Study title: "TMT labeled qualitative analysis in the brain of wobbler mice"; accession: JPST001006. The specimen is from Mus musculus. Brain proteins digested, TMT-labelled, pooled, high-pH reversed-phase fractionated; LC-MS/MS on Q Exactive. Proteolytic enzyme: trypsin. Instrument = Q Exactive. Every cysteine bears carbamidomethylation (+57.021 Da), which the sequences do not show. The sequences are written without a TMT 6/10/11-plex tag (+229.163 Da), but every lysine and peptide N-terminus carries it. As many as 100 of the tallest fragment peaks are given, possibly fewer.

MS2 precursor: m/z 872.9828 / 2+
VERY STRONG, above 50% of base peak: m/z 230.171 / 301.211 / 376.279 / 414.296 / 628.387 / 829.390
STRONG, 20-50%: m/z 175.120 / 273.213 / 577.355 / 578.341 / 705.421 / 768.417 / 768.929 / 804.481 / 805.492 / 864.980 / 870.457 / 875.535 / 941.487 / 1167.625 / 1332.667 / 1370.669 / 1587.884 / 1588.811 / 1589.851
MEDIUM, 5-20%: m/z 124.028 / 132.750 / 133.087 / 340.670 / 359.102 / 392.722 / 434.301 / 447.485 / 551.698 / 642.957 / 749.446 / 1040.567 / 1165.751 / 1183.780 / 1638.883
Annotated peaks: y(1) at 376.279; y(3) at 578.341; y(5) at 870.457; y(6) at 941.487; y(7) at 1040.567; b(1) at 301.211; b(2) at 414.296; b(3) at 577.355; b(4) at 705.421; b(5) at 804.481; b(6) at 875.535; b(8) at 1167.625; a(1) at 273.213; tag ion at 230.171
Possible sequences:
1. ALYQVAYESDK	high, 99%
Formula: C74[13C]8H127N15[15N]2O24 | Precursor mass error: +3.5 ppm | Intensity explained: 47% | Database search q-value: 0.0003 | Protein: Prenylcysteine oxidase 1-like (Pcyox1l, Q8C7K6) | Position in protein: 278-288 | Organism: Mus musculus | Order taken from the database: Y7-E8, S9-D10